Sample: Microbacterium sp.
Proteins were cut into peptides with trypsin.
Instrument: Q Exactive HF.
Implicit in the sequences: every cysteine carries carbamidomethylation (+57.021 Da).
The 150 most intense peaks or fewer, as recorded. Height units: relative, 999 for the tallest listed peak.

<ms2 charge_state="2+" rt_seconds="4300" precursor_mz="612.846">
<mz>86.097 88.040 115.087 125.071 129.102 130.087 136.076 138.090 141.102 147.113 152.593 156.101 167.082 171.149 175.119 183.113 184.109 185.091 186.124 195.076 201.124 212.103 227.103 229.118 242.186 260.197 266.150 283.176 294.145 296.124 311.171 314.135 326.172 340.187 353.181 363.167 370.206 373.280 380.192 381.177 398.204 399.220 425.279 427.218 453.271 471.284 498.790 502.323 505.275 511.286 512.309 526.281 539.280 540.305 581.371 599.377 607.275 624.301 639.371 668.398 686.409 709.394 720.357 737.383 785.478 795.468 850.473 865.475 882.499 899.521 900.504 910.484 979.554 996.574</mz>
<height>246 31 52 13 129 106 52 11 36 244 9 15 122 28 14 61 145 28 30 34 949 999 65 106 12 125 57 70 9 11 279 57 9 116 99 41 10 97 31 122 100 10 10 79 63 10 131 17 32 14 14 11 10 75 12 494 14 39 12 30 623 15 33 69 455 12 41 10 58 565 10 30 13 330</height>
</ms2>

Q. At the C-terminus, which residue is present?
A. Lysine (K).

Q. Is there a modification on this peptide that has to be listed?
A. No, none to report.

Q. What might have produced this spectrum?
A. DLPNVSPELLK, 0.99

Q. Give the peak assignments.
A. 86.097 (L/I immonium); 88.040 (a1); 129.102 (y1-H2O); 130.087 (y1-NH3); 147.113 (y1); 167.082 (internal SP-H2O); 184.109 (internal PN-CO); 185.091 (internal SP); 201.124 (a2); 212.103 (internal PN); 227.103 (internal PE); 229.118 (b2); 242.186 (y2-H2O); 260.197 (y2); 296.124 (internal SPE-H2O); 311.171 (internal PNV); 314.135 (internal SPE); 326.172 (b3); 340.187 (internal PEL); 373.280 (y3); 398.204 (internal PNVS); 427.218 (internal SPEL); 453.271 (internal PELL); 498.790 (y9^2); 502.323 (y4); 511.286 (a5); 539.280 (b5); 581.371 (y5-H2O); 599.377 (y5); 624.301 (internal PNVSPE); 668.398 (y6-H2O); 686.409 (y6); 785.478 (y7); 882.499 (y8-NH3); 899.521 (y8); 979.554 (y9-NH3); 996.574 (y9)

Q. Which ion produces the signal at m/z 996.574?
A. Peak m/z 996.574 -> y9: the last 9 residues (PNVSPELLK), charge 1+.